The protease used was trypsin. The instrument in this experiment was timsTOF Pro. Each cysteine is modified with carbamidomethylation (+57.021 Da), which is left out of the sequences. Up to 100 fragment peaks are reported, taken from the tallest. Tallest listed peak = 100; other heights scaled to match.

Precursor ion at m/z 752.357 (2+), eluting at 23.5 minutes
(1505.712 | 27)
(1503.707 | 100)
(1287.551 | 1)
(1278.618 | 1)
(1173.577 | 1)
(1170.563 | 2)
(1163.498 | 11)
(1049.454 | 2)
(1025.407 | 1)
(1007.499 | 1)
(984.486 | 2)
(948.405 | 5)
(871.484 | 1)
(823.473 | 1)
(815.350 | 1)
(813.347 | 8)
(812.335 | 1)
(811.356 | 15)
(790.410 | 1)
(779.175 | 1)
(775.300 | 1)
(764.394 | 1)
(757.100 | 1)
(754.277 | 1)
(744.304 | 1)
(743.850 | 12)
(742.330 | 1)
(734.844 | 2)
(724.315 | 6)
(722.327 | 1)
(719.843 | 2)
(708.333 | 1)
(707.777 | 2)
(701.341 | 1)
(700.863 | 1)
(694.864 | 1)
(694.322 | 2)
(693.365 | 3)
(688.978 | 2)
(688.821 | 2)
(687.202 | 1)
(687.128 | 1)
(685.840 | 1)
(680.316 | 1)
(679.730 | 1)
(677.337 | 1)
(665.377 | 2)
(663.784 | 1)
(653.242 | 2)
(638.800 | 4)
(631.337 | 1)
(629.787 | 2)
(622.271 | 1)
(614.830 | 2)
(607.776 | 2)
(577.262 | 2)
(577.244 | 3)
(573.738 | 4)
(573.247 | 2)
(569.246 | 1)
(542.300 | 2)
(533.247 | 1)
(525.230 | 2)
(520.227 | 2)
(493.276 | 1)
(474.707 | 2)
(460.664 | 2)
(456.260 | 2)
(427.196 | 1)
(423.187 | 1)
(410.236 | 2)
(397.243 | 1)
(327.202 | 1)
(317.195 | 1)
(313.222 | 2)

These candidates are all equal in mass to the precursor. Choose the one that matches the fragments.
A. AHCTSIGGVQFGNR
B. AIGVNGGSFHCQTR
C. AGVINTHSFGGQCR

C

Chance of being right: 99%
Matched peaks: parent 1503.707, y7 811.356, parent-NH3++ 743.850, y10 1163.498, y6 724.315, y8 948.405, y11++ 638.800, y10-NH3++ 573.738, b7 693.365, y5 577.244, b10 984.486, y9 1049.454, y9++ 525.230, y11-H2O++ 629.787, y10-H2O++ 573.247, y4 520.227, y8++ 474.707, int(VIN) 327.202